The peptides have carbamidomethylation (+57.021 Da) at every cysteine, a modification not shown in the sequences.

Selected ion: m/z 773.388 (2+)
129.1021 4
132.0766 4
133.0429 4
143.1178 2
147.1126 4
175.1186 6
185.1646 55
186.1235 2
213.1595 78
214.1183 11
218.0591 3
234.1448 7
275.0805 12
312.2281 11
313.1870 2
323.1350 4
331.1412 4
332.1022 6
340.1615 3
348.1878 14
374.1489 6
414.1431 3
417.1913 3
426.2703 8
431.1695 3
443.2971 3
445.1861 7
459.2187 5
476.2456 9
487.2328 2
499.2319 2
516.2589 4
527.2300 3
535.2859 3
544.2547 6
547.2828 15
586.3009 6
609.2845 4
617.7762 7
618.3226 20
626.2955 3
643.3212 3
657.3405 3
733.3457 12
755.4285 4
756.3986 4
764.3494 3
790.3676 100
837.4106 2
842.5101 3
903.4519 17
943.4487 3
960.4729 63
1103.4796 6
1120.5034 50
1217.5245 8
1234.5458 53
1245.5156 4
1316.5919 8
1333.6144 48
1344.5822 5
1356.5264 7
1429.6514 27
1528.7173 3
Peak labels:
147.1126	y1 +K
234.1448	y2 +S
348.1878	y3 +N
476.2456	y4 +Q
547.2828	y5 +A
618.3226	y6 +A
733.3457	y7 +D
790.3676	y8 +G
903.4519	y9 +I
960.4729	y10 +G
1120.5034	y11 +C
1234.5458	y12 +N
617.7762	y12++
1333.6144	y13 +V
213.1595	b2 +IV
312.2281	b3 +V
426.2703	b4 +N
586.3009	b5 +C
643.3212	b6 +G
129.1021	y1-H2O
459.2187	y4-NH3
943.4487	y10-NH3
1103.4796	y11-NH3
1217.5245	y12-NH3
1316.5919	y13-NH3
626.2955	b6-NH3
185.1646	a2
186.1235	internal-VN-CO
214.1183	internal-VN
218.0591	internal-CG
275.0805	internal-NC
313.1870	internal-VVN
331.1412	internal-CGI
332.1022	internal-NCG
374.1489	internal-VNC
431.1695	internal-VNCG
445.1861	internal-NCGI
133.0429	imm C(cam)
Putative peptide: IVVNCGIGDAAQNSK
Reliability: very high, 99%
Close rivals: none
Bonds covered: 13 of 14; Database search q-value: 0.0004; Residues the ladder does not order: I1-V2

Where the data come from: Species: Nicotiana benthamiana. Recorded for this sample: material: leaf nuclear fractions and isolated Cajal bodies; extract: fluorescence-activated sorted nuclei and particles, crosslink reversed; method: label-free, Orbitrap Exploris 480, top20 HCD; pooled peak list. The digestion used trypsin. Charge deconvolution was applied to those fragments whose charge was readable.